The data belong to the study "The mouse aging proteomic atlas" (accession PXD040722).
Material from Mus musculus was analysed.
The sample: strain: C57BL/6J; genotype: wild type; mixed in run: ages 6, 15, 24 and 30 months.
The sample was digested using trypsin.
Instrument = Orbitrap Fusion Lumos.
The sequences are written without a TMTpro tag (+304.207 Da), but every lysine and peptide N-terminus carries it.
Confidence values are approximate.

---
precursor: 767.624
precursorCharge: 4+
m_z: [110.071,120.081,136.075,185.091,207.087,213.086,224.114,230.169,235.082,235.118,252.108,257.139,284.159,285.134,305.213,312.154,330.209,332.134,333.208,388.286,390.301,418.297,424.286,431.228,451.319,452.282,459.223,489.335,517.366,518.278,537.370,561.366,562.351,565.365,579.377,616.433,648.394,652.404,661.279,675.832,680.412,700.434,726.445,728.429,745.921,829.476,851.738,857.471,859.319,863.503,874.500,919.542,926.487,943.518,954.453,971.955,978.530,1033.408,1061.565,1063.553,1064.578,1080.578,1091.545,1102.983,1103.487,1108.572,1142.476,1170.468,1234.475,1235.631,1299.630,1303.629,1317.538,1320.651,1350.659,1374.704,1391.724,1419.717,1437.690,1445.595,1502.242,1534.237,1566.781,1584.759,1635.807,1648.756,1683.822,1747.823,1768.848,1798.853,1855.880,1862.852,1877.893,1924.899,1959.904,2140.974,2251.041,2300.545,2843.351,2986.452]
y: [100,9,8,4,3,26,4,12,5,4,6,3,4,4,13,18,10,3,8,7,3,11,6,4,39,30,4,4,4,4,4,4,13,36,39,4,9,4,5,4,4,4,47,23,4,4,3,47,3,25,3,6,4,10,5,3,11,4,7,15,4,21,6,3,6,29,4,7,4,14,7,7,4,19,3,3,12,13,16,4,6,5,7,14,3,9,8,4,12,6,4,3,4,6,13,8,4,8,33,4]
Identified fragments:
ion	m/z
immonium H	110.071
y3+	726.445
b4+	857.471
y2+	579.377
y1+	451.319
b2+	565.365
b1+	452.282
b6+	1108.572
int. PD	213.086
y4+	863.503
b3+	728.429
a6+	1080.578
b8+	1320.651
int. PDV	312.154
y10-CH4SO+	1437.690
y8-CH4SO+	1235.631
y11-CH4SO+	1584.759
y14+	1959.904
y2-NH3+	562.351
cleaved tag	305.213
b9+	1419.717
b12+	1768.848
a9+	1391.724
y5+	978.530
y11+	1648.756
immonium F	120.081
y12-CH4SO+	1683.822
b16-CH4SO+	2140.974
immonium Y	136.075
b8-NH3+	1303.629
y6-CH4SO+	1061.565
b10+	1566.781
y8+	1299.630
int. NH	252.108
b16++ M+1	1103.487
b6-NH3+	1091.545
a1+	424.286
b14-H2O+	1924.899
y13-CH4SO+	1798.853
p++	1534.237
int. PDVFSD	661.279
int. PD-CO	185.091
y12+	1747.823
a2+	537.370
int. HP	235.118
y2-H2O+	561.366
b13+	1855.880
a4+	829.476
a3+	700.434
int. NH-CO	224.114
int. PDVF	459.223
int. HF	285.134
int. HF-CO	257.139
b14++	971.955
b11-H2O+	1635.807
y9-CH4SO+	1350.659
b16++	1102.983
y13+	1862.852
Sequence: FIYENHPDVFSDSSM[+15.9949]DHFQK
Confidence in the match: 99%
Other candidates: -
Elemental formula: C126[13C]14H201N29[15N]4O42S
Bond coverage: 17 of 19
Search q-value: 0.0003
Source protein: Myozenin-1 (Myoz1, Q9JK37)
Protein positions: 70-89
Observed mass: 3066.467 Da
Residues the ladder does not order: N5-H6, S11-D12